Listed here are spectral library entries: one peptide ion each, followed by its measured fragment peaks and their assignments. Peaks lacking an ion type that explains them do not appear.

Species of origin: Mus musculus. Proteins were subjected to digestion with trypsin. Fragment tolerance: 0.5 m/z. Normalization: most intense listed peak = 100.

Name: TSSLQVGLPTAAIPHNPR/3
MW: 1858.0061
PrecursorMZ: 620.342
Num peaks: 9
517.21 25 b5
523.23 26 y4
537.49 43 y10²⁺
594.04 24 y11²⁺
672.12 100 y13²⁺
736.14 84 y14²⁺
792.87 34 y15²⁺
804.57 15 y7
836.01 33 y16²⁺
Reliability: 95%